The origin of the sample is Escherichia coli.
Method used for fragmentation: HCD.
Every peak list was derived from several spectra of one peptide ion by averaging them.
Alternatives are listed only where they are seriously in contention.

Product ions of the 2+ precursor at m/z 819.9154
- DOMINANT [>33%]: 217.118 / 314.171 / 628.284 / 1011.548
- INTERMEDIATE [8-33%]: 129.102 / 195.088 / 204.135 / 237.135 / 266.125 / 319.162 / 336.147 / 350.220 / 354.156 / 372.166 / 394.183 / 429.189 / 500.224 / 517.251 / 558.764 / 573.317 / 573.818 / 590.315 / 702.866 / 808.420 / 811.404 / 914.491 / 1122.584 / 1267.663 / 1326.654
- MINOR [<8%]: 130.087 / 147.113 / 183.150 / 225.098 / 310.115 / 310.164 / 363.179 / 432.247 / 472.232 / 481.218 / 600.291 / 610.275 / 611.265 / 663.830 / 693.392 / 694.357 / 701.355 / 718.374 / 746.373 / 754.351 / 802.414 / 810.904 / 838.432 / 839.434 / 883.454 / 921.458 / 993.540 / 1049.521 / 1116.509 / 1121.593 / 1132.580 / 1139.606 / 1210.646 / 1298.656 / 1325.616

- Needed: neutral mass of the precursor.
  Evaluating 2 × (m/z − 1.00728) gives 1637.816 Da.

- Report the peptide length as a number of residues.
  16 residues in total.

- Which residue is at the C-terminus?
  Lysine, symbol K.

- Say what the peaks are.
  {"147.113": "y1 +K", "204.135": "y2 +G", "319.162": "y3 +D", "432.247": "y4 +L", "590.315": "y6 +SA", "718.374": "y7 +Q", "914.491": "y9 +PV", "1011.548": "y10 +P", "1139.606": "y11 +Q", "1210.646": "y12 +A", "1267.663": "y13 +G", "702.866": "y14^2 +H", "372.166": "b3 +FSH", "429.189": "b4 +G", "500.224": "b5 +A", "628.284": "b6 +Q", "921.458": "b9 +PPV", "1049.521": "b10 +Q", "129.102": "y1-H2O", "130.087": "y1-NH3", "993.540": "y10-H2O", "1121.593": "y11-H2O", "1122.584": "y11-NH3", "694.357": "y14-NH3^2", "354.156": "b3-H2O", "610.275": "b6-H2O", "472.232": "a5", "600.291": "a6", "810.904": "precursor-H2O^2", "811.404": "precursor-NH3^2", "195.088": "int. HG", "225.098": "int. SH", "266.125": "int. HGA", "394.183": "int. HGAQ"}

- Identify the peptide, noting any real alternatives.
  #1 FSHGAQPPVQSALDGK [0.99]

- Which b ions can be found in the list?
  b3, b4, b5, b6, b9 and b10.

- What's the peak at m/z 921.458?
  At m/z 921.458 the ion is b9, which denotes the first 9 residues (FSHGAQPPV), charge 1+.

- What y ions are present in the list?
  y1, y2, y3, y4, y6, y7, y9, y10, y11, y12, y13 and y14.